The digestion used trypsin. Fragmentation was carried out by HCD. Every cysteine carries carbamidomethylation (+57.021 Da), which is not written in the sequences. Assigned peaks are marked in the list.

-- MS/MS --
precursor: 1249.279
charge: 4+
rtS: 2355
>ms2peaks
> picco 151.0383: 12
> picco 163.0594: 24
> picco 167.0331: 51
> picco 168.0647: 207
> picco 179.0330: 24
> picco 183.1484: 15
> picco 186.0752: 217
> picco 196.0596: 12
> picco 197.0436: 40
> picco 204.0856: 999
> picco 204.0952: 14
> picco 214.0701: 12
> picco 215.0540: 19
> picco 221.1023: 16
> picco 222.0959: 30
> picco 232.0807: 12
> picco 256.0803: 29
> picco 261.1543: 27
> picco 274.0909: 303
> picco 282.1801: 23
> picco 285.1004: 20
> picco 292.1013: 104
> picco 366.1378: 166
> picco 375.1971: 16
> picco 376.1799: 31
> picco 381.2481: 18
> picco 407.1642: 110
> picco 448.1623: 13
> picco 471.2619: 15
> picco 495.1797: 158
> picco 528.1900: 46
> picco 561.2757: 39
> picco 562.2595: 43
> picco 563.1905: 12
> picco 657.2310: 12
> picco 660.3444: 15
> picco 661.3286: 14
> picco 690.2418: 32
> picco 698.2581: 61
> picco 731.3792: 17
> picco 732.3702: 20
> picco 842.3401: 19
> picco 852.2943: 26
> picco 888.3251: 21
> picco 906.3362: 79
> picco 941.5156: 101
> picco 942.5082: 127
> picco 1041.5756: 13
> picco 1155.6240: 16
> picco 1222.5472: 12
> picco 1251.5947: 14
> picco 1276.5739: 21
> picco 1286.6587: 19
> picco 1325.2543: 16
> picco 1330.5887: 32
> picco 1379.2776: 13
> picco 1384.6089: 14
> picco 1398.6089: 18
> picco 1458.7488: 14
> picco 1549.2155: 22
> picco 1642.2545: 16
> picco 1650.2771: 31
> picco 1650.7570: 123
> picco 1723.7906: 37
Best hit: none found